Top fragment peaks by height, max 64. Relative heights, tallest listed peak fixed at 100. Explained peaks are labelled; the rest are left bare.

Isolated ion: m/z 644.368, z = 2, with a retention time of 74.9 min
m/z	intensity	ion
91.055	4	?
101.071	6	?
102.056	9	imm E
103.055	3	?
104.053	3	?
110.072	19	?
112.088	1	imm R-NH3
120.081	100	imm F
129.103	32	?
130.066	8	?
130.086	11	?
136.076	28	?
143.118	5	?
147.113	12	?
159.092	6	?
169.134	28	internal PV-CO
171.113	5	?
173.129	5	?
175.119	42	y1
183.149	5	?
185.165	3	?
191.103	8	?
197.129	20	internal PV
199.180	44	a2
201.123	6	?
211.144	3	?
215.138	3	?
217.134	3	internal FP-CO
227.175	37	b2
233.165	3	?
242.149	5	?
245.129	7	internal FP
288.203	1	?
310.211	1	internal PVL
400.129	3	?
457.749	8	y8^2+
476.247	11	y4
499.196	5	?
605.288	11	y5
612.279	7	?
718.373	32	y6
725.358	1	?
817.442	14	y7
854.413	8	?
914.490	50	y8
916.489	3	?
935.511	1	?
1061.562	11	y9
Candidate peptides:
- ILFPVLESVDR, 99%
Mods: none | Formula: C60H98N14O17 | Share of listed intensity explained: 67% | Bonds covered: 7 of 10 | Precursor neutral mass: 1286.721 Da | Order not fixed by the main ion series: S8-D10

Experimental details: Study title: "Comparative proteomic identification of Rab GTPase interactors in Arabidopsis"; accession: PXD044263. Sample origin: Arabidopsis thaliana. The sample: strain: Col-0; material: roots; treatment: naphthyl acetic acid; dose: 5 µM; time: 3 days after treatment (17 days growth); medium: 0.3x Murashige and Skoog, 1% sucrose, liquid; extract: anti-GFP co-immunoprecipitation of crosslinked microsomes. Enzymatic digestion was performed using trypsin. Spectra were acquired on Q Exactive.